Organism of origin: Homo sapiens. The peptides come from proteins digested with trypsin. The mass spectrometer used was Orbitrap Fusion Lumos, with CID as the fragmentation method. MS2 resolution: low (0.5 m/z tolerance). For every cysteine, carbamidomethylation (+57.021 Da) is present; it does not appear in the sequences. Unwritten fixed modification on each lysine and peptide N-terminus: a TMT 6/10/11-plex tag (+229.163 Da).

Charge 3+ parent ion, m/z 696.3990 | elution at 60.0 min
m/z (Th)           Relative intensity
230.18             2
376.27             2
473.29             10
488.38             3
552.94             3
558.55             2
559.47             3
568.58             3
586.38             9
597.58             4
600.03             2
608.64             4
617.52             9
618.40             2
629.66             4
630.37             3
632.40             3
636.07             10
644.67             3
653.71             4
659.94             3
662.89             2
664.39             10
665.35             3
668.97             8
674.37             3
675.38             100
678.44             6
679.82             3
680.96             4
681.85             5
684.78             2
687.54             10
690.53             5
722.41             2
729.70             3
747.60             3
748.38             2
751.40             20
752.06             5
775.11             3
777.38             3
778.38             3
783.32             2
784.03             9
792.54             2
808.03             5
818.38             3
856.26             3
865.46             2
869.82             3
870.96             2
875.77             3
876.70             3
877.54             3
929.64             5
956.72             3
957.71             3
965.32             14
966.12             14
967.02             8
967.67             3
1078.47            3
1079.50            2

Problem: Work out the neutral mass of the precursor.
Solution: 2086.175 Da, the result of (m/z minus 1.00728) times 3.

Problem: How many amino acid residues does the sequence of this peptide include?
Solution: The peptide is 12 residues long.

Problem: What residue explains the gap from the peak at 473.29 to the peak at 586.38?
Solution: The gap equals 113.09 and corresponds to leucine or isoleucine (L/I), which has a residue mass of 113.08.

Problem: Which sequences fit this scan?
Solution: GWIPGNEENKQK 99%

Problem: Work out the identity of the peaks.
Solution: 376.27 y1; 473.29 b2; 586.38 b3; 617.52 y6 2+; 674.37 y7 2+; 722.41 b5-H2O; 751.40 y9 2+; 792.54 b10 2+; 808.03 y10 2+

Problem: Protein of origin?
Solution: Myoferlin (MYOF, Q9NZM1), residues 1819 to 1830.

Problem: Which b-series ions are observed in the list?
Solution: b2, b3 and b10.